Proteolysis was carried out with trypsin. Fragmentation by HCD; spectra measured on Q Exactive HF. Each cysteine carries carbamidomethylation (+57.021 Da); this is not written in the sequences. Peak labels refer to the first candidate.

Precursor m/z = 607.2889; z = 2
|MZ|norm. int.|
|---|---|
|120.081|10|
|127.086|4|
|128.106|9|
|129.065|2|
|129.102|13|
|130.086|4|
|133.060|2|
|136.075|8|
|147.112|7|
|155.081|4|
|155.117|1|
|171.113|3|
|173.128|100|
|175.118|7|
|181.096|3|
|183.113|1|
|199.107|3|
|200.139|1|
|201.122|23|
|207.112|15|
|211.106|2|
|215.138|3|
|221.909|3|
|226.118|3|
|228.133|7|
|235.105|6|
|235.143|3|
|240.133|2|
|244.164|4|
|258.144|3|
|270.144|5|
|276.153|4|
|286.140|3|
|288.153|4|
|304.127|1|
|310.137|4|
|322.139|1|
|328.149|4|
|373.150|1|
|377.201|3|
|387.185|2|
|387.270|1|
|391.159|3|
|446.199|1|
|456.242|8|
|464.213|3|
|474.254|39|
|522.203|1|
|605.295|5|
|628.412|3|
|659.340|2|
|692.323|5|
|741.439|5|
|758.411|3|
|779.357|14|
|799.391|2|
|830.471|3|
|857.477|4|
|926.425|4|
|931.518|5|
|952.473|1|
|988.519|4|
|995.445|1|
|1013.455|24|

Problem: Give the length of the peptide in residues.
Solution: It has 11 residues.

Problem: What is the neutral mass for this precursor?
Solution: 1212.563 Da, i.e. (m/z − 1.00728) × 2.

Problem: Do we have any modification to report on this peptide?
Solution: No, there is none to report.

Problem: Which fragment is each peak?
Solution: 147.112 is y1 +K, 276.153 is y2 +E, 377.201 is y3 +T, 474.254 is y4 +P, 605.295 is y5 +M, 692.323 is y6 +S, 779.357 is y7 +S, 926.425 is y8 +F, 1013.455 is y9 +S, 201.122 is b2 +TV, 288.153 is b3 +S, 129.102 is y1-H2O, 130.086 is y1-NH3, 258.144 is y2-H2O, 456.242 is y4-H2O, 995.445 is y9-H2O, 183.113 is b2-H2O, 270.144 is b3-H2O, 173.128 is a2, 171.113 is PT-CO internal, 181.096 is PT-H2O internal, 199.107 is PT internal, 207.112 is SF-CO internal, 235.105 is SF internal, 304.127 is SFS-H2O internal, 310.137 is PTE-H2O internal, 322.139 is SFS internal, 328.149 is PTE internal, 120.081 is imm F

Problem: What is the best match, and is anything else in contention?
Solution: TVSFSSMPTEK
Estimated probability: 99%
Lower-ranked matches: none

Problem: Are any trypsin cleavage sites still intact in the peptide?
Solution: None present.

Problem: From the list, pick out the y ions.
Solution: y1, y2, y3, y4, y5, y6, y7, y8 and y9.

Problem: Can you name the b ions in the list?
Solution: b2 and b3.

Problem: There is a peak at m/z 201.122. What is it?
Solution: The ion at m/z 201.122 is b2, corresponding to the first 2 residues (TV), charge 1+.